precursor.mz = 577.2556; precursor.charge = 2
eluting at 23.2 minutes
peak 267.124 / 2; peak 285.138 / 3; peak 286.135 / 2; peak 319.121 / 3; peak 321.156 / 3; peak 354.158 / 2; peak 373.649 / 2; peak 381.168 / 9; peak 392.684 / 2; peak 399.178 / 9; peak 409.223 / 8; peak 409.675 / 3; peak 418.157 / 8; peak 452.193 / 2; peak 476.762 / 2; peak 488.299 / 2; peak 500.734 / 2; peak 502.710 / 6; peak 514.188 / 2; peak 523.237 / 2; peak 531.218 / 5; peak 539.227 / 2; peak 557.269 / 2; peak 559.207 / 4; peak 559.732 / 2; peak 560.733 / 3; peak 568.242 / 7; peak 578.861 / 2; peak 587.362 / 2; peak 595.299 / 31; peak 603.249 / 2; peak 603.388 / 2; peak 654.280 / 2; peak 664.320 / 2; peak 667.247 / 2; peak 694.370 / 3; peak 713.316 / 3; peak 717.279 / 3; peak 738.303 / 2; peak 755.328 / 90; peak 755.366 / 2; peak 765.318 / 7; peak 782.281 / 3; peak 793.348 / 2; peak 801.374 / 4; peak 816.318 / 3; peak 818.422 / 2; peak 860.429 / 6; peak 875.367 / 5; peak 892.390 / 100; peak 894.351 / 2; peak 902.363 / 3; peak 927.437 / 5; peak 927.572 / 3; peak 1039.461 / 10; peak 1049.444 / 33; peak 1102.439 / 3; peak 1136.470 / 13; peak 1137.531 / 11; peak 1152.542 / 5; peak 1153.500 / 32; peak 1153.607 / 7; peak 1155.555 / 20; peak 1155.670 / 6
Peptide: NFHC[Carbamidomethyl]WAYR (0.99)
PTMs: carbamidomethylation on C4
Monoisotopic mass: 1152.4923 Da
Error: +3.7 ppm
Explained intensity: 61%
Marked peaks: y3 = 409.223 | y4 = 595.299 | y5 = 755.328 | y6 = 892.390 | y7 = 1039.461 | b3 = 399.178 | b4 = 559.207 | b6 = 816.318 | y2-NH3 = 321.156 | y5-NH3 = 738.303 | y6-NH3 = 875.367 | b3-H2O = 381.168 | a4 = 531.218 | prec-H2O 2+ = 568.242 | prec = 1153.500 | internal C[Carbamidomethyl]WA = 418.157

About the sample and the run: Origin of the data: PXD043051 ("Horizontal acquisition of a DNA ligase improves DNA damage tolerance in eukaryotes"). The analysed material came from Adineta vaga. Sample details: material: whole animal soluble protein extract. Enzyme used for proteolysis: trypsin. Instrument: timsTOF Pro.